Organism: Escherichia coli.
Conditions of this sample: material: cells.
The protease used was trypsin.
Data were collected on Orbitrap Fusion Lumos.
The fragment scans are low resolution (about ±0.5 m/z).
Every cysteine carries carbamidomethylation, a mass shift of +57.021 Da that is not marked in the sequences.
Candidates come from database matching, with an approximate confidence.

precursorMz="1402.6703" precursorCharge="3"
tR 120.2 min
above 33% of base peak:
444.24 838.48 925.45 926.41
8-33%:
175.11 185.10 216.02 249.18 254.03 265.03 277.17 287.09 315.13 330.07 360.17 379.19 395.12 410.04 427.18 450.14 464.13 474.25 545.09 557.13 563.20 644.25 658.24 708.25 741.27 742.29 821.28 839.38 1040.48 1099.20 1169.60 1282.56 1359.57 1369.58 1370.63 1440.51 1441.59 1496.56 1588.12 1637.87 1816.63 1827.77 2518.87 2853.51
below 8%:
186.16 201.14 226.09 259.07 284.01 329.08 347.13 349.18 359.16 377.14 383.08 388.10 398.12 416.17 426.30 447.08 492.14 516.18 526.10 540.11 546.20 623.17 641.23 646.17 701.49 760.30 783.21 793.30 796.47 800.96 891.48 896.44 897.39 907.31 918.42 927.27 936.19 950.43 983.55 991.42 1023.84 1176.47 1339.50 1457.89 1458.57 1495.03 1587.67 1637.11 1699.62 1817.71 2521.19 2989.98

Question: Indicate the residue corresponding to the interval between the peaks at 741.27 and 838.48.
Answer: Taking the difference yields 97.21, in agreement with proline (P), residue mass 97.05.

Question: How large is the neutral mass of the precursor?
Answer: By the relation M = (m/z − 1.00728) × 3, M is 4204.989 Da.

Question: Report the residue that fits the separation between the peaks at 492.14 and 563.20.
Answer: The gap comes to 71.06. The residue that fits is alanine (A), residue mass 71.04.

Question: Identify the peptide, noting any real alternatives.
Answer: IYTNAEELVGKPFRDLGEVSGDSCQASNQDSPPSIPTAR
Conf.: 98%
Competing matches: none close

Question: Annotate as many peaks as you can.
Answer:
* 175.11 = y1
* 347.13 = y3
* 444.24 = y4
* 557.13 = y5
* 644.25 = y6
* 741.27 = y7
* 838.48 = y8
* 925.45 = y9
* 1040.48 = y10
* 1282.56 = y12
* 1369.58 = y13
* 1440.51 = y14
* 1495.03 = y28^2
* 1587.67 = y30^2
* 1637.11 = y31^2
* 277.17 = b2
* 492.14 = b4
* 563.20 = b5
* 821.28 = b7
* 658.24 = b12^2
* 329.08 = y3-H2O
* 330.07 = y3-NH3
* 426.30 = y4-H2O
* 427.18 = y4-NH3
* 540.11 = y5-NH3
* 907.31 = y9-H2O
* 259.07 = b2-H2O
* 360.17 = b3-H2O
* 474.25 = b4-H2O
* 545.09 = b5-H2O
* 249.18 = a2
* 464.13 = a4
* 793.30 = a7
* 1816.63 = b34-H2O^2 or b34-NH3^2
* 742.29 = y7 iso1
* 839.38 = y8 iso1
* 926.41 = y9 iso1

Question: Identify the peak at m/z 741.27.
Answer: m/z 741.27 is assigned as y7, that is, the last 7 residues (PSIPTAR), charge 1+.

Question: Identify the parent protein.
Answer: Outer membrane lipoprotein RcsF (rcsF, P69411), residues 51 to 89.

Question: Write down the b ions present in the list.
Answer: b2, b4, b5, b7 and b12.

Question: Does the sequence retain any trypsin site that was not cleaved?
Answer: After R14; 1 in total.